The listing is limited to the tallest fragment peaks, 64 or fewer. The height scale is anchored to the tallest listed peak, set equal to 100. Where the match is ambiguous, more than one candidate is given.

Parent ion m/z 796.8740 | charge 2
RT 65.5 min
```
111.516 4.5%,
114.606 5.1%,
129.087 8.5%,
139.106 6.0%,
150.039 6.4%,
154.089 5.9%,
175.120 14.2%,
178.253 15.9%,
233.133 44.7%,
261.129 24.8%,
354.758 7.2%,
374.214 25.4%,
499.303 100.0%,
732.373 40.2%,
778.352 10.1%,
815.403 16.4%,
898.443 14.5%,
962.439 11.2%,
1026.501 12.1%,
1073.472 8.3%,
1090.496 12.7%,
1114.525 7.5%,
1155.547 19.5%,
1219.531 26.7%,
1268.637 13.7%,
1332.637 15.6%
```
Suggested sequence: M(+15.99)ILEQM(+15.99)SNDPGAVR
Probability: 99%
Calculated monoisotopic mass: 1591.7334 Da
Precursor error: +0.0 ppm
Intensity explained: 78%
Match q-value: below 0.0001
Precursor neutral mass: 1591.733 Da
Order not fixed by the main ion series: M1-I2, S7-D9, P10-V13
Explained peaks: 499.303 -> y5; 233.133 -> a2; 1219.531 -> y11; 374.214 -> b3; 261.129 -> b2; 1155.547 -> y11-CH4SO; 815.403 -> y8; 1332.637 -> y12; 898.443 -> y9-CH4SO; 175.120 -> y1; 1268.637 -> y12-CH4SO; 1090.496 -> y10; 1026.501 -> y10-CH4SO; 962.439 -> y9; 778.352 -> b6; 1073.472 -> y10-NH3

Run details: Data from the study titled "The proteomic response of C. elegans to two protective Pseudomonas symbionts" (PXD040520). Derived from Caenorhabditis elegans. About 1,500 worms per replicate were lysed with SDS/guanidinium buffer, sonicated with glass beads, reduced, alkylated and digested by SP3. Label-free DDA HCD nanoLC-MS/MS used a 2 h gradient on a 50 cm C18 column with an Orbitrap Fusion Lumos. Recorded for this sample: material: whole body; genotype: wild type; treatment: Pseudomonas lurida MYb11; time: 12 h post L4 (young adult); medium: peptone-free medium plates. Peptides were generated by digestion with trypsin. Instrument: Orbitrap Fusion Lumos, HCD.